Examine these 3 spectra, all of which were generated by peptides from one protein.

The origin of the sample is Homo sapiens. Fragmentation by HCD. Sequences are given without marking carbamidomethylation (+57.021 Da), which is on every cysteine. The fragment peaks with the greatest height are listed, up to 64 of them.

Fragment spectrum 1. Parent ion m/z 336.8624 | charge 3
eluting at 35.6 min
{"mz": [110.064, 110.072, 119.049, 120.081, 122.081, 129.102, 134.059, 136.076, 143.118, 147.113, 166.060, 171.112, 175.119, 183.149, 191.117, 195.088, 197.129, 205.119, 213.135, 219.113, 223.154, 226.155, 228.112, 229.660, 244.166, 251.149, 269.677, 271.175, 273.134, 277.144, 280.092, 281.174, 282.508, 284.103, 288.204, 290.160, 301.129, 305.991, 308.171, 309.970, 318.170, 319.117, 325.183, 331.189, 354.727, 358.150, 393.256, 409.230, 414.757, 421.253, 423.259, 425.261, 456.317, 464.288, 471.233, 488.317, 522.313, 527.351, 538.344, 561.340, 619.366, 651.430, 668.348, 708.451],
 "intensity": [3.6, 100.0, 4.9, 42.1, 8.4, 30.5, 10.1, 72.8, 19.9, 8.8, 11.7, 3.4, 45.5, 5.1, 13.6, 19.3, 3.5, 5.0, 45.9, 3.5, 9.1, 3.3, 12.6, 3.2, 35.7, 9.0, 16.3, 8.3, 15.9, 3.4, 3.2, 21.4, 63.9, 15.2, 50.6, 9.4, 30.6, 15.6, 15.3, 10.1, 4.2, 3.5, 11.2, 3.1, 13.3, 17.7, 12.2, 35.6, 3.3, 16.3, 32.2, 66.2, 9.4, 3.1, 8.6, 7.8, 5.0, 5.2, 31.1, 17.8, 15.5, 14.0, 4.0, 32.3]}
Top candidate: YHGLIHIR
Conf.: 99%
Peak annotations:
immonium H 110.072
immonium Y 136.076
internal GL-CO 143.118
internal GL 171.112
y1+ 175.119
internal HG 195.088
y3++ 213.135
internal IH-CO 223.154
internal IH 251.149
y4++ 269.677
y2-NH3+ 271.175
a2+ 273.134
y7+++ 282.508
y2+ 288.204
b2+ 301.129
internal HGL 308.171
precursor-NH3+++ 331.189
y6++ 354.727
b3+ 358.150
internal HGLI 421.253
y7++ 423.259
y3+ 425.261
b4+ 471.233
y4+ 538.344
y5+ 651.430
y6+ 708.451

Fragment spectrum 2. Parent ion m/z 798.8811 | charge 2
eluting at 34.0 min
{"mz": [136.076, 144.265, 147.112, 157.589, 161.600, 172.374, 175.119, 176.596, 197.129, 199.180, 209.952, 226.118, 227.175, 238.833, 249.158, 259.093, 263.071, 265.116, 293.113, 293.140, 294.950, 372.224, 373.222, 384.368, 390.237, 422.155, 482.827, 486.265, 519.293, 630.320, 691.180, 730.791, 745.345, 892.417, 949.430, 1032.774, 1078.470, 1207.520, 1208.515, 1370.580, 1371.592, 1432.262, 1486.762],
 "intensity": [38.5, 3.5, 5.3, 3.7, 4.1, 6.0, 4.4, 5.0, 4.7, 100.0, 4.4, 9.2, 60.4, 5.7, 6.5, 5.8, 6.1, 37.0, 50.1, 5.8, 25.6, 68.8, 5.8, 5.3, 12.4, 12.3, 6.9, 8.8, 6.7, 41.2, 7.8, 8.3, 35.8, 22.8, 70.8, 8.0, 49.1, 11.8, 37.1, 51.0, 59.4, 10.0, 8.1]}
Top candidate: IIYEEGFDGSNPQK
Conf.: 99%
Peak annotations:
immonium Y 136.076
y1+ 147.112
a2+ 199.180
internal PQ 226.118
b2+ 227.175
internal EE 259.093
internal YE-CO 265.116
internal YE 293.113
y3+ 372.224
b3+ 390.237
internal YEE 422.155
y4+ 486.265
y6+ 630.320
y7+ 745.345
y8+ 892.417
y9+ 949.430
y10+ 1078.470
y11+ 1207.520
b11-NH3+ 1208.515
y12+ 1370.580
y12+ isotope 1371.592

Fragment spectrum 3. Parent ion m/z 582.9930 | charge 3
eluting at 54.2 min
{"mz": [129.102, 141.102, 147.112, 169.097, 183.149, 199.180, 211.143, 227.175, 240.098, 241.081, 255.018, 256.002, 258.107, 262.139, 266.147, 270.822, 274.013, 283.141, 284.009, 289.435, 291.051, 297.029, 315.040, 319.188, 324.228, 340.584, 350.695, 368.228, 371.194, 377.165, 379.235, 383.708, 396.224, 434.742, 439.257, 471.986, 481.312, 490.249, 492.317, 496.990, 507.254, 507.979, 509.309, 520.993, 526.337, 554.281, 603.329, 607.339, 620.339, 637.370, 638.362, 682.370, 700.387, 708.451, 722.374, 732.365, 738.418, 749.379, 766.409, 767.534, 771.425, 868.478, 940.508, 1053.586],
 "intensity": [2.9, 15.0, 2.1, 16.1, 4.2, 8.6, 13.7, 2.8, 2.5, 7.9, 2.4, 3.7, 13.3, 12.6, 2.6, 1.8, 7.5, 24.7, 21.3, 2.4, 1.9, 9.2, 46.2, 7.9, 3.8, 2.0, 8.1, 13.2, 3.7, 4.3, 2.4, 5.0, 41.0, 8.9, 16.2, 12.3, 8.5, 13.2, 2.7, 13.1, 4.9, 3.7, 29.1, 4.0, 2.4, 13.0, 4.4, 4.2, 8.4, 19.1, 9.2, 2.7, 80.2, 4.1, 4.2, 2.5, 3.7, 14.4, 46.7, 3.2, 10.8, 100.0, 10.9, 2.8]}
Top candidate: PANILQELPAPLLDDK
Conf.: 99%
Peak annotations:
y1-H2O+ 129.102
a2+ 141.102
y1+ 147.112
b2+ 169.097
internal LP-CO 183.149
internal IL-CO 199.180
internal LP 211.143
internal IL 227.175
internal QE-H2O 240.098
internal QE 258.107
y2+ 262.139
b3+ 283.141
internal PLL 324.228
y6++ 350.695
a4+ 368.228
internal LQE 371.194
y3+ 377.165
internal LPAP 379.235
b4+ 396.224
y8++ 434.742
internal PLLD 439.257
a5+ 481.312
y4+ 490.249
internal PAPLL 492.317
b5+ 509.309
internal PLLDD 554.281
y5+ 603.329
b6-NH3+ 620.339
b6+ 637.370
y6-H2O+ 682.370
y6+ 700.387
a7+ 738.418
b7-NH3+ 749.379
b7+ 766.409
y7+ 771.425
y8+ 868.478

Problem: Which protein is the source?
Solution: Elongator complex protein 4 (ELP4, Q96EB1).

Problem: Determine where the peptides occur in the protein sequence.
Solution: PANILQELPAPLLDDK (122-137), IIYEEGFDGSNPQK (234-247), YHGLIHIR (344-351).

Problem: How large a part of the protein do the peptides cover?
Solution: They cover 38 of 424 residues (9%).